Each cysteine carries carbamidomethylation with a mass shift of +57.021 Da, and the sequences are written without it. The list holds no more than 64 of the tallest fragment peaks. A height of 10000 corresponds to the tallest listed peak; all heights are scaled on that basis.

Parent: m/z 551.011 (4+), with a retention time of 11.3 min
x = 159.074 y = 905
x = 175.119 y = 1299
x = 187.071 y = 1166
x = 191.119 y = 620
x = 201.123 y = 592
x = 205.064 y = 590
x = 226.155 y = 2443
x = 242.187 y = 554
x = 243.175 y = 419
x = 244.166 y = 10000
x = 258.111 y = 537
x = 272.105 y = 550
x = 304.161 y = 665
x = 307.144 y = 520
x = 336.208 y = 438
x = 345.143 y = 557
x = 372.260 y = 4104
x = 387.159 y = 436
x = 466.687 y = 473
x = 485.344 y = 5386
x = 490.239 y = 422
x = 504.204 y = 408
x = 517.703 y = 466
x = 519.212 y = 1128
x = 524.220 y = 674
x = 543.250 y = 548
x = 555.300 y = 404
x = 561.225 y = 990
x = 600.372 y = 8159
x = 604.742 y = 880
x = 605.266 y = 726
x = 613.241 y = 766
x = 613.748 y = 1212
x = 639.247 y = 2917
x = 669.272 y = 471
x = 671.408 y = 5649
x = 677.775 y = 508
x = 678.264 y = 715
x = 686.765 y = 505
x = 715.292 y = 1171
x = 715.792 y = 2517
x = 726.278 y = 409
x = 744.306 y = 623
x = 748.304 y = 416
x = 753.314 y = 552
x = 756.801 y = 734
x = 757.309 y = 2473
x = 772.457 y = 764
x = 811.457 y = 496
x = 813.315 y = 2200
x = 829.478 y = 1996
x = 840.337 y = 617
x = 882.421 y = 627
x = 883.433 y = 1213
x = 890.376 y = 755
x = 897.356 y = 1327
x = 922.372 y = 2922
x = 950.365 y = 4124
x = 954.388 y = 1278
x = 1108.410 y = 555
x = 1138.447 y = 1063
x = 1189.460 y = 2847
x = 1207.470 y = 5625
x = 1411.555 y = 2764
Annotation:
244.166 y2
372.260 y3
485.344 y4
243.175 y4^2
600.372 y5
671.408 y6
336.208 y6^2
772.457 y7
829.478 y8
387.159 b3
524.220 b4
639.247 b5
726.278 b6
813.315 b7
950.365 b8
1138.447 b10
613.241 b11^2
715.292 b13^2
226.155 y2-H2O
811.457 y8-H2O
466.687 b8-H2O^2
517.703 b9-NH3^2
1207.470 b11-H2O
677.775 b12-H2O^2
678.264 b12-NH3^2
1411.555 b13-H2O
756.801 b14-H2O^2
922.372 a8
187.071 int(AD)
242.187 int(IK)
345.143 int(GTAD)
Peptide call: DDRHDSSHTSSFGTADIKPK, 99%
Molecular formula: C91H141N29O35
Theoretical neutral mass: 2200.0145 Da
Share of listed intensity explained: 70%
Bonds covered: 15 of 19
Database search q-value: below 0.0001
Protein match: Uncharacterized protein (SMACR_05340, A0A8S8ZSR6)
Position in protein: 179-198
Organism: Sordaria macrospora
Termini: one end was not made by the enzyme

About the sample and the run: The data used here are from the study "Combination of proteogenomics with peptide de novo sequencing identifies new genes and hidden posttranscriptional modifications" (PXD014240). Source species: Sordaria macrospora. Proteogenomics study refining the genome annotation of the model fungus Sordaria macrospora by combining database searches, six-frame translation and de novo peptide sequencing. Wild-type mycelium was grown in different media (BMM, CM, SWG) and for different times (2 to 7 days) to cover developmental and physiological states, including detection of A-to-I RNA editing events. Sample details: strain: R19027 (wild type); genotype: wild type; genome: PRJNA391581; material: mycelium; time: 7 days; medium: BMM liquid medium; method: trypsin digestion, pH 8. Digestion of the proteins employed trypsin.